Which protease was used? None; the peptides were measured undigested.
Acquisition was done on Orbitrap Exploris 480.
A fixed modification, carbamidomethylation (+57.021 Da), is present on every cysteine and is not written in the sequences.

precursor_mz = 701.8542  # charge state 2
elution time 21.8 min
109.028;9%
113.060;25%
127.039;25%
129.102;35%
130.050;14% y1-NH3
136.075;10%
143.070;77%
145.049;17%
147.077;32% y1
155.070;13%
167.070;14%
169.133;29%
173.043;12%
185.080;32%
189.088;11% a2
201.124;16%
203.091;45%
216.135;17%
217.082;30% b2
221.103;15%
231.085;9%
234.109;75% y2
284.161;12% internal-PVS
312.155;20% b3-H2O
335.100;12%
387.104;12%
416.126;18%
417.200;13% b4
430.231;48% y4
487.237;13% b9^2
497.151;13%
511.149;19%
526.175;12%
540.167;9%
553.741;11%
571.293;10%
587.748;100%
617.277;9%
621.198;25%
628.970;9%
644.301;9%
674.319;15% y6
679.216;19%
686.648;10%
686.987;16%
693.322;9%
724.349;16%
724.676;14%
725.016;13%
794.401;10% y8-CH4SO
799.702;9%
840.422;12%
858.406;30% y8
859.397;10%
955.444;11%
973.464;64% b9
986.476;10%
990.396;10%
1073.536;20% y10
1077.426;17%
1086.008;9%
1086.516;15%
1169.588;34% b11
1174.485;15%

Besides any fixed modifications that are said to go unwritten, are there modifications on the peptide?
Modified: yes (oxidation on M9).

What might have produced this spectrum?
1. DTLSKPSPM(ox)PVSQ, 99%